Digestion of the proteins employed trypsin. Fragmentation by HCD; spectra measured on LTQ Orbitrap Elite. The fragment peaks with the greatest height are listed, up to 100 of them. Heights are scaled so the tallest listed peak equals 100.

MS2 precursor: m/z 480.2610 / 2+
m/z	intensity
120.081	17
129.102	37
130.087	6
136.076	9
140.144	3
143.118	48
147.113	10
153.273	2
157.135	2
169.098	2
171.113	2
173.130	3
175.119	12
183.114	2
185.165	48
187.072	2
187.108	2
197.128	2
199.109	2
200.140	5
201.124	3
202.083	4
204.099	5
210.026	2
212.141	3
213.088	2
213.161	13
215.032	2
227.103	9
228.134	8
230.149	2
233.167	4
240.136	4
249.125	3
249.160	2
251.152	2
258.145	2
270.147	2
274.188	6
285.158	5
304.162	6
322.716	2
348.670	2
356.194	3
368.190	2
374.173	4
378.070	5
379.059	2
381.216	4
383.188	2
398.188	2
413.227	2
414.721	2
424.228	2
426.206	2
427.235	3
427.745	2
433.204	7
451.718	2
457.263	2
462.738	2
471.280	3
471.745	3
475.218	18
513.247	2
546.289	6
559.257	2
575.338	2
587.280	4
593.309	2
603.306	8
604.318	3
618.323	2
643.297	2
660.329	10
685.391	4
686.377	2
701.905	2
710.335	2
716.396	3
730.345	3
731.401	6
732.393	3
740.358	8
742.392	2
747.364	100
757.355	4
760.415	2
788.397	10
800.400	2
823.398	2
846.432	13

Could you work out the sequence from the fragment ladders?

The precursor at m/z 480.2610 with charge 2+ has a neutral mass of 958.507 Da.

y series | from C-terminus | start H2O + H+ (19.018):
y1 175.119: +156.101 = R
y2 304.162: +129.043 = E
y3 433.204: +129.042 = E
y4 546.289: +113.085 = L/I
y5 660.329: +114.040 = N
y6 747.364: +87.035 = S
y7 846.432: +99.068 = V
Subtracting the last y ion from MH+: 113.08 = L/I

LVSNIEER is the matched peptide, and its calculated mass is 958.508 Da. Telling L from I takes more than these masses.

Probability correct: 0.99
Fragment annotation:
175.119	y1
185.165	a2
213.161	b2
304.162	y2
433.204	y3
471.745	p-NH3^2+
546.289	y4
660.329	y5
747.364	y6
846.432	y7